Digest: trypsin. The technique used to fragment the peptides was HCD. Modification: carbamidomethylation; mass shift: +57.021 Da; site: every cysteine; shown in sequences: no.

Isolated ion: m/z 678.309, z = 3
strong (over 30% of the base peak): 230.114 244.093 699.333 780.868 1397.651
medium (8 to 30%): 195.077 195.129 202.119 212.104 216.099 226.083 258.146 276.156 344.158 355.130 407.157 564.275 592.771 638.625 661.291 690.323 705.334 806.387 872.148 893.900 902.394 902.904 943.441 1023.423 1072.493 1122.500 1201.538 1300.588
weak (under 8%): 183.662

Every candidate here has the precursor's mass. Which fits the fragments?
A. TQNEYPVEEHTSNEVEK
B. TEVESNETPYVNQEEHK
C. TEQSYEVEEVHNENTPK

A fits best. Matching b and y ions: 13 for A, 0 for B and 0 for C.

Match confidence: high
Fragment matches: a2+ at 202.119, b2-H2O+ at 212.104, int. NE-CO at 216.099, int. NE-H2O at 226.083, b2+ at 230.114, int. NE at 244.093, y2-H2O+ at 258.146, y2+ at 276.156, b3+ at 344.158, int. NEY at 407.157, y12-H2O++ at 690.323, y12++ at 699.333, y6+ at 705.334, y13++ at 780.868, y7+ at 806.387, y15-NH3++ at 893.900, y15++ at 902.394, y8+ at 943.441, y9+ at 1072.493, y10+ at 1201.538, y11+ at 1300.588, y12+ at 1397.651